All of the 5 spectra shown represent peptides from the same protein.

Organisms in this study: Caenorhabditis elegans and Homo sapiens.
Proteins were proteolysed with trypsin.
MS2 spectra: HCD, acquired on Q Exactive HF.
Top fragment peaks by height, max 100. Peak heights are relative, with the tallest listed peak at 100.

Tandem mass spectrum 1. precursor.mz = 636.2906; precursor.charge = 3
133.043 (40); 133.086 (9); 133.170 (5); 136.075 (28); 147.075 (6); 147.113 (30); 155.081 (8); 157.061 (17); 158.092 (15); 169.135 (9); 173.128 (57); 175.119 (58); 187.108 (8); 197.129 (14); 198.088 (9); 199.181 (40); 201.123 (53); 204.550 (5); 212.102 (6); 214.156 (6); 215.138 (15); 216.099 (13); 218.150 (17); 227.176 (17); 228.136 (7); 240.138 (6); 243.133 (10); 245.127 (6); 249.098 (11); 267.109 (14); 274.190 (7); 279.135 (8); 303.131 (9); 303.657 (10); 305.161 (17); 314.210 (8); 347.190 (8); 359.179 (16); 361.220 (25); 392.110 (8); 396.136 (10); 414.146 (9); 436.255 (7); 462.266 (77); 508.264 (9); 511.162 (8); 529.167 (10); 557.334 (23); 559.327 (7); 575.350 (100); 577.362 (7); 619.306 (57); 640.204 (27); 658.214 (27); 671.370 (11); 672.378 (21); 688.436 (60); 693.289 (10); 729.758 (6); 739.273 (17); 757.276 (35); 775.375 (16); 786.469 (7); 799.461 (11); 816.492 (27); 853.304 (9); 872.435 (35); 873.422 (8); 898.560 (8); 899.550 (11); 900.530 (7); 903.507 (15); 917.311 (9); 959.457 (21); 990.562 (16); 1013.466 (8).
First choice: EHM(ox)DEVC(cam)SSQLLTSVR (almost certain)
Fragment ions: 175.119 (y(1) +R); 274.190 (y(2) +V); 361.220 (y(3) +S); 462.266 (y(4) +T); 575.350 (y(5) +L); 688.436 (y(6) +L); 816.492 (y(7) +Q); 990.562 (y(9) +SS); 267.109 (b(2) +EH); 414.146 (b(3) +M(ox)); 529.167 (b(4) +D); 658.214 (b(5) +E); 757.276 (b(6) +V); 917.311 (b(7) +C(cam)); 158.092 (y(1)-NH3); 557.334 (y(5)-H2O); 799.461 (y(7)-NH3); 249.098 (b(2)-H2O); 396.136 (b(3)-H2O); 511.162 (b(4)-H2O); 640.204 (b(5)-H2O); 739.273 (b(6)-H2O); 187.108 (int(SV)); 197.129 (int(LT-H2O)); 198.088 (int(SQ-H2O)); 199.181 (int(LL-CO)); 215.138 (int(LT)); 216.099 (int(SQ)); 227.176 (int(LL)); 303.131 (int(SSQ)); 392.110 (int(M(ox)DE)); 133.043 (imm C(cam))
Looks chimeric with: SILSPGGSC(cam)GPIK/2 at m/z 636.83, with 147.113 (y(1)); 201.123 (b(2)); 314.210 (b(3)); 775.375 (y(8)); 872.435 (y(9)); 959.457 (y(10)); 1013.466 (b(11))

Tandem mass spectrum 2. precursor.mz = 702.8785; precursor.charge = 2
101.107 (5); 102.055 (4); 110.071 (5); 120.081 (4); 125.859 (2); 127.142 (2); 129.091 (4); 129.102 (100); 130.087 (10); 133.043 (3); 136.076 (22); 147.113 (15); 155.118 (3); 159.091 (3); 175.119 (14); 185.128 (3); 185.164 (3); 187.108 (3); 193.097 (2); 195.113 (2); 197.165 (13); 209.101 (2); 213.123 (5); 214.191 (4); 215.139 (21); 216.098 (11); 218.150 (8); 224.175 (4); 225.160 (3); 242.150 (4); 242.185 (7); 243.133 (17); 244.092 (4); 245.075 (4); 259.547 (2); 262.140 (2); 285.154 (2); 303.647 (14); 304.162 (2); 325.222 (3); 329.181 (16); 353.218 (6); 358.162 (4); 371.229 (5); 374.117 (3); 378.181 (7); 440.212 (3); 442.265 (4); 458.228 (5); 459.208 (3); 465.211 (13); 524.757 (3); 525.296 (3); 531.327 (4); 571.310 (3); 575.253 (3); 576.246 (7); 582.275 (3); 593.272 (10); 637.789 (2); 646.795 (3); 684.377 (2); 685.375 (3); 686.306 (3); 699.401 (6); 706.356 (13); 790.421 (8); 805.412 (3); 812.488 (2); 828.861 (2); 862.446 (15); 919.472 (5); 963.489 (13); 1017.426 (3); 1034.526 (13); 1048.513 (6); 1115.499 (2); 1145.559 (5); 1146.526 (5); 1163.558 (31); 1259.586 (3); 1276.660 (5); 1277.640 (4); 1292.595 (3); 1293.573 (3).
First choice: KIEATGVIQSC(cam)AK (almost certain)
Fragment ions: 147.113 (y(1) +K); 218.150 (y(2) +A); 378.181 (y(3) +C(cam)); 465.211 (y(4) +S); 593.272 (y(5) +Q); 706.356 (y(6) +I); 805.412 (y(7) +V); 862.446 (y(8) +G); 963.489 (y(9) +T); 1034.526 (y(10) +A); 1163.558 (y(11) +E); 1276.660 (y(12) +I); 242.185 (b(2) +KI); 371.229 (b(3) +E); 442.265 (b(4) +A); 699.401 (b(7) +TGV); 812.488 (b(8) +I); 129.102 (y(1)-H2O); 130.087 (y(1)-NH3); 575.253 (y(5)-H2O); 576.246 (y(5)-NH3); 1145.559 (y(11)-H2O); 224.175 (b(2)-H2O); 225.160 (b(2)-NH3); 353.218 (b(3)-H2O); 525.296 (b(5)-H2O); 101.107 (a(1)); 214.191 (a(2)); 329.181 (int(IQS)); 102.055 (imm E); 133.043 (imm C(cam))
Looks chimeric with: IEDEEC(cam)VRLDK/2 at m/z 703.33, with 243.133 (b(2)); 262.140 (y(2)); 358.162 (b(3)); 531.327 (y(4)); 790.421 (y(6)); 1048.513 (y(8))

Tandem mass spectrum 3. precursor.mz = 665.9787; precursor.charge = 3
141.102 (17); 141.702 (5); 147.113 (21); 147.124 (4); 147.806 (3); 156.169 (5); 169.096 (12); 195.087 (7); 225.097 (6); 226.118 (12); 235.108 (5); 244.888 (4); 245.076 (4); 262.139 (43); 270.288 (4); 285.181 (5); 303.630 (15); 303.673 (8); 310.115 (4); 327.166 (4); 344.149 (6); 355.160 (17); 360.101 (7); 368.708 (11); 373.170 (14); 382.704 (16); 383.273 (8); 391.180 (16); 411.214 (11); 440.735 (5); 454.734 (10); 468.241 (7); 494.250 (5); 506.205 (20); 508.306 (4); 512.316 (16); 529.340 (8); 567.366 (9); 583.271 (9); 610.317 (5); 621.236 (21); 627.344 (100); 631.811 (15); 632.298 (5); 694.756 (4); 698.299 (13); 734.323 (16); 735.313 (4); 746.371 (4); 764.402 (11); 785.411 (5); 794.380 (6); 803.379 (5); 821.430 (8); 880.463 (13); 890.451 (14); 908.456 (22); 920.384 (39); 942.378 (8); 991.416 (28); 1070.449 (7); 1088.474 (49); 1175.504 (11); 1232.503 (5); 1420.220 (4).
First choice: RILEDHGSPAGEIDDEDK (almost certain)
Fragment ions: 147.113 (y(1) +K); 262.139 (y(2) +D); 391.180 (y(3) +E); 506.205 (y(4) +D); 621.236 (y(5) +D); 734.323 (y(6) +I); 920.384 (y(8) +GE); 991.416 (y(9) +A); 1088.474 (y(10) +P); 1175.504 (y(11) +S); 383.273 (b(3) +RIL); 512.316 (b(4) +E); 627.344 (b(5) +D); 764.402 (b(6) +H); 382.704 (b(6)^2); 821.430 (b(7) +G); 411.214 (b(7)^2); 908.456 (b(8) +S); 454.734 (b(8)^2); 631.811 (b(12)^2); 803.379 (b(15)^2 +IDD); 373.170 (y(3)-H2O); 1070.449 (y(10)-H2O); 610.317 (b(5)-NH3); 890.451 (b(8)-H2O); 494.250 (b(9)-H2O^2); 794.380 (b(15)-H2O^2); 880.463 (a(8)); 141.102 (int(PA-CO)); 169.096 (int(PA)); 195.087 (int(HG)); 226.118 (int(PAG)); 245.076 (int(ED)); 310.115 (int(DHG)); 355.160 (int(PAGE)); 360.101 (int(DDE)); 468.241 (int(PAGEI)); 583.271 (int(PAGEID))

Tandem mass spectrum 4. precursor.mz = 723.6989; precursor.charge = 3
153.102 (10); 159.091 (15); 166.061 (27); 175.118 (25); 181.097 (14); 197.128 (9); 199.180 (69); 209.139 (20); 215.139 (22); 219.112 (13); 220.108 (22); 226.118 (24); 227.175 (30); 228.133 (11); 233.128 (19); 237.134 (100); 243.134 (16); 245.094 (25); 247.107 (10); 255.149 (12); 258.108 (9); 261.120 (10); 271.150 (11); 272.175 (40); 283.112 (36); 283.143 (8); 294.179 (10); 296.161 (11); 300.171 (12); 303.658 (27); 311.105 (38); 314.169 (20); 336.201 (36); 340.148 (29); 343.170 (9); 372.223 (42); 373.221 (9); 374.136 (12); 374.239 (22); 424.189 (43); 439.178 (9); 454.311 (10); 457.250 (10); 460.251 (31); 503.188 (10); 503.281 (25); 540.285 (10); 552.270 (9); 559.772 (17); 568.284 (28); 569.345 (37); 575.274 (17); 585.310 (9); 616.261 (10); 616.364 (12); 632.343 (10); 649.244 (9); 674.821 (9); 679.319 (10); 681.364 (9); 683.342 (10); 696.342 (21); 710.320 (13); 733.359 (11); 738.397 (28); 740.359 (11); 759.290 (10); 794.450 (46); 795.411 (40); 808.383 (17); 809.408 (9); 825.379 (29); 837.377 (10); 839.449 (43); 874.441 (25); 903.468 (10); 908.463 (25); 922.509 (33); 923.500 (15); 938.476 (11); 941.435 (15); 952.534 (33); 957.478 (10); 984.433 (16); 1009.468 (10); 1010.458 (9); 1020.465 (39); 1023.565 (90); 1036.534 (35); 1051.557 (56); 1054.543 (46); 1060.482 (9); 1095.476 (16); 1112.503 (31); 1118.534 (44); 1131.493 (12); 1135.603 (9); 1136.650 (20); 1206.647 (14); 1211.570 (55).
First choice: ILARDPQQEPM(ox)EEIENLK (almost certain)
Fragment ions: 374.239 (y(3) +NLK); 503.281 (y(4) +E); 616.364 (y(5) +I); 874.441 (y(7) +EE); 1118.534 (y(9) +PM(ox)); 559.772 (y(9)^2); 227.175 (b(2) +IL); 454.311 (b(4) +AR); 569.345 (b(5) +D); 794.450 (b(7) +PQ); 922.509 (b(8) +Q); 1051.557 (b(9) +E); 300.171 (y(5)-NH3^2); 1054.543 (y(9)-CH4SO); 679.319 (y(11)-H2O^2); 199.180 (a(2)); 343.170 (int(ARD)); 374.136 (int(EPM(ox))); 616.261 (int(PM(ox)EEI))
Looks chimeric with: M(ox)YIALTGLQHAGR/2 at m/z 723.88, with 175.118 (y(1)); 311.105 (b(2)); 424.189 (b(3)); 738.397 (y(7)); 839.449 (y(8)); 952.534 (y(9)); 1023.565 (y(10)); 1136.650 (y(11))

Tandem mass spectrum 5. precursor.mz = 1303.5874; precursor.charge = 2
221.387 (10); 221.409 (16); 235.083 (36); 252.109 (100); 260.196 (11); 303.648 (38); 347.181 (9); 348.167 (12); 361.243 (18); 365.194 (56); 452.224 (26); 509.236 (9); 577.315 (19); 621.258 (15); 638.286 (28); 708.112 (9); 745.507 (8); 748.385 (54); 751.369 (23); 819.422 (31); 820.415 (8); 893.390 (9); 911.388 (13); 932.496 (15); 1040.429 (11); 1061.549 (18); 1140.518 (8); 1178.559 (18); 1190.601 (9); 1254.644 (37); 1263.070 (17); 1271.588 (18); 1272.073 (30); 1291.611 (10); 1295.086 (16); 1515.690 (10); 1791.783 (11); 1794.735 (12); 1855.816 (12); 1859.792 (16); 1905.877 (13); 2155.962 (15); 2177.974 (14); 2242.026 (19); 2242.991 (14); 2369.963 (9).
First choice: NHLSGEIC(cam)EM(ox)QTEELAGNSETLK (almost certain)
Fragment ions: 260.196 (y(2) +LK); 361.243 (y(3) +T); 577.315 (y(5) +SE); 748.385 (y(7) +GN); 819.422 (y(8) +A); 932.496 (y(9) +L); 1061.549 (y(10) +E); 1190.601 (y(11) +E); 1855.816 (y(16)); 2242.026 (y(20)); 252.109 (b(2) +NH); 365.194 (b(3) +L); 452.224 (b(4) +S); 638.286 (b(6) +GE); 751.369 (b(7) +I); 911.388 (b(8) +C(cam)); 1040.429 (b(9) +E); 2177.974 (y(20)-CH4SO); 235.083 (b(2)-NH3); 347.181 (b(3)-H2O); 348.167 (b(3)-NH3); 621.258 (b(6)-NH3); 893.390 (b(8)-H2O); 1271.588 (p-CH4SO^2); 1295.086 (p-NH3^2)

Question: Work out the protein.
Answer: Pericentriolar material 1 protein (PCM1, Q15154, Homo sapiens).